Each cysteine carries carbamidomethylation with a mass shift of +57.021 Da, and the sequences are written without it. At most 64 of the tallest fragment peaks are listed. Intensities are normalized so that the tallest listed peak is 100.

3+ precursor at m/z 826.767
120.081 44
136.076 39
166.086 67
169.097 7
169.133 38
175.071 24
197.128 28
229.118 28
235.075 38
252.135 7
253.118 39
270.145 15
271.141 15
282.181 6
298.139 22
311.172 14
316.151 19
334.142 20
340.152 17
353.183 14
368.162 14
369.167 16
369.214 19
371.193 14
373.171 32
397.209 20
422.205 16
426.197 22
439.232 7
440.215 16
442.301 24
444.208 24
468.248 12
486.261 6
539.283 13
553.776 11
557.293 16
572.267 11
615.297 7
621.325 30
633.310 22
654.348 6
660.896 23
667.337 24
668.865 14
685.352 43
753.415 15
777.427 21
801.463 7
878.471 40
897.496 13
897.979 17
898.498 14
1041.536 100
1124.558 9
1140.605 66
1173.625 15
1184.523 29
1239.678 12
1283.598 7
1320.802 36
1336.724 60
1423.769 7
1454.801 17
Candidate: IDSVAAQPTATSPVVYTRPAISSF
Certainty: very high, 99%
PTMs: none
Protein's organism: Homo sapiens
Measured neutral mass: 2477.279 Da
Stretches of unproven order: I1-D2, V4-A5, P8-T11, P19-I21
Matched peaks: 166.086 -> y1; 253.118 -> y2; 340.152 -> y3; 621.325 -> y6; 777.427 -> y7; 878.471 -> y8; 1041.536 -> y9; 1140.605 -> y10; 1239.678 -> y11; 1336.724 -> y12; 668.865 -> y12++; 1423.769 -> y13; 229.118 -> b2; 316.151 -> b3; 486.261 -> b5; 557.293 -> b6; 685.352 -> b7; 298.139 -> b3-H2O; 397.209 -> b4-H2O; 468.248 -> b5-H2O; 539.283 -> b6-H2O; 667.337 -> b7-H2O; 1124.558 -> b12-H2O; 169.097 -> internal PA; 169.133 -> internal PV-CO; 175.071 -> internal SS; 197.128 -> internal PV; 252.135 -> internal PTA-H2O; 270.145 -> internal PTA; 271.141 -> internal AAQ; 282.181 -> internal PAI; 369.214 -> internal PAIS; 371.193 -> internal PTAT; 373.171 -> internal DSVA; 120.081 -> F immonium; 136.076 -> Y immonium

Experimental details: The biological source of the sample is Homo sapiens. Frag. method: HCD.